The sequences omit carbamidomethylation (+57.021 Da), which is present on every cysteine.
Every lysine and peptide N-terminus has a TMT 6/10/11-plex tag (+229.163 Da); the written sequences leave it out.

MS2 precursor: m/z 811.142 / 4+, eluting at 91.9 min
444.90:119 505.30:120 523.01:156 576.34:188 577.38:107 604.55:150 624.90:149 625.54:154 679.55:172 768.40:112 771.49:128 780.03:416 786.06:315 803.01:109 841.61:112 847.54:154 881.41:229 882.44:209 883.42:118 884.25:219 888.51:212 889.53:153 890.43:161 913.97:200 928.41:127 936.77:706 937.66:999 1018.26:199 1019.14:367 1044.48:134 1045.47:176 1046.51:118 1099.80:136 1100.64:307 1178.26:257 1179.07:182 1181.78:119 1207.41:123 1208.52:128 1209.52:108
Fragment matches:
* 505.30 = y2 +EK
* 576.34 = y3 +A
* 888.51 = y6 +PSQ
* 444.90 = y6++
* 936.77 = y14++
* 624.90 = y14+++
* 1018.26 = y15++ +Y
* 1099.80 = y16++ +Y
* 768.40 = b5
* 881.41 = b6 +I
* 1044.48 = b7 +Y
* 1207.41 = b8 +Y
* 889.53 = y6 M+1
What it could be:
* YSAGCIYYYPSFHYTHNPSQAEK | 0.90
Calculated mass: 3240.5381 Da; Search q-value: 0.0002; Protein match: Protein transport protein Sec24B (SEC24B, O95487); Location: 883-905; Taxon: Homo sapiens; Measured neutral mass: 3240.539 Da; Residues the ladder does not order: Y1-C5, P10-N17, P18-Q20, E22-K23

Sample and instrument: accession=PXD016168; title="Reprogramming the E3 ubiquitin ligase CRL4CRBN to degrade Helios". The sample derives from Homo sapiens. The peptides come from proteins digested with trypsin. Instrument and fragmentation method: Orbitrap Fusion Lumos, CID. Fragment masses are of low resolution, good to about 0.5 m/z.